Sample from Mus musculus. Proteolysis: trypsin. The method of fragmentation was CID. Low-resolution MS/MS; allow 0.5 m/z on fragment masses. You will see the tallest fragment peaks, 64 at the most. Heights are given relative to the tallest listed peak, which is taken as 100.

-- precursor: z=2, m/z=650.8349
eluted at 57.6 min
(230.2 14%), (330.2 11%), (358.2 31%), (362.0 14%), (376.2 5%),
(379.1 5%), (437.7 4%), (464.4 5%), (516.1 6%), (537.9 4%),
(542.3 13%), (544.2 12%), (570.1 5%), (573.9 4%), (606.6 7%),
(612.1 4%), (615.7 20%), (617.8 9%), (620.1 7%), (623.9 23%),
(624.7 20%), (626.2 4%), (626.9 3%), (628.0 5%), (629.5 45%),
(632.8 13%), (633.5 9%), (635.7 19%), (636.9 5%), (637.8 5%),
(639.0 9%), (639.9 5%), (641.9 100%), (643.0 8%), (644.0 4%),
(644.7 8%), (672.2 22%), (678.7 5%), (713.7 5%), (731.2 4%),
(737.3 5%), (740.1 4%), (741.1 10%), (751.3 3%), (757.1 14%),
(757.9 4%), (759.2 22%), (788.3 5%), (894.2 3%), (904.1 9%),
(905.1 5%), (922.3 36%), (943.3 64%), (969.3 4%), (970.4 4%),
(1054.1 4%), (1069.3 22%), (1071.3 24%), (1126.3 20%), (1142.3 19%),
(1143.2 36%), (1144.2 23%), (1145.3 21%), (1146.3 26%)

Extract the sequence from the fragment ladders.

For the precursor at m/z 650.8349 in charge state 2+, the neutral mass is 1299.655 Da.

y ions in order from the C-terminus, measured from water plus a proton (19.018):
y? 379.1: +360.1 = a stretch of undetermined residues
y? 542.3: +163.2 = Y
y? 629.5: +87.2 = S
y? 757.1: +127.6 = Q
y? 943.3: +186.2 = W
Last y -> MH+ (whole peptide): 357.4 = Q with the terminal +229.16

b ions read from the N-terminal end; the starting point is a proton (1.007):
b1 358.2: +357.2 = Q with the terminal +229.16
b2 544.2: +186.0 = W
b3 672.2: +128.0 = Q
b4 759.2: +87.0 = S
b5 922.3: +163.1 = Y
b6 1069.3: +147.0 = F
b7 1126.3: +57.0 = G
From the last b ion to the whole peptide (MH+ - H2O): 156.4 = R

The matched peptide reads (tmt)-QWQSYFGR and has a calculated mass of 1299.656 Da.

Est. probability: 99%
Fragment ions: a1 = 330.2, b1 = 358.2, y3-NH3 = 362.0, y3 = 379.1, a2 = 516.1, y4 = 542.3, b2 = 544.2, y5-NH3 = 612.1, y5 = 629.5, parent-H2O++ = 641.9, b3 = 672.2, a4 = 731.2, b4-H2O = 741.1, y6 = 757.1, y6 13C = 757.9, b4 = 759.2, b5 = 922.3, y7 = 943.3, b6 = 1069.3, b7 = 1126.3